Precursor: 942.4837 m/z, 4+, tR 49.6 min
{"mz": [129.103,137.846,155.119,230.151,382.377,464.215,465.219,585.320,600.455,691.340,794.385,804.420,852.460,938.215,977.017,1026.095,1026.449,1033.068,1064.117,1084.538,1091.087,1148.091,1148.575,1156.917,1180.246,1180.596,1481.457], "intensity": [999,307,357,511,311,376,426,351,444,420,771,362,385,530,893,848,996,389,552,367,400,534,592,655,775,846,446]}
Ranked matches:
1. TKAGLFDVSHMGEVDVQGPEALAFVNHLITNDVSR [tentative]
Measured neutral mass: 3765.906 Da
Ions assigned:
230.151 → b2
691.340 → y6
794.385 → b15^2
804.420 → y7
938.215 → parent-NH3^4
977.017 → y18^2
1148.091 → y21^2

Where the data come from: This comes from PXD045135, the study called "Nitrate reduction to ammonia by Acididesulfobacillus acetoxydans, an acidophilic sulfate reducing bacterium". Sample species: Acididesulfobacillus acetoxydans. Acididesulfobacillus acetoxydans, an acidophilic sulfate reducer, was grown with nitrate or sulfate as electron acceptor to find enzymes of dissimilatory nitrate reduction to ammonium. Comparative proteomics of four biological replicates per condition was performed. Sample conditions: strain: DSM 29876; material: cells; medium: anoxic basal medium with glycerol and yeast extract; time: mid-exponential phase; treatment: nitrate as electron acceptor (20 mM nitrate). Proteolysis: trypsin. The measurements used Orbitrap Exploris 480 as the mass spectrometer and HCD for fragmentation.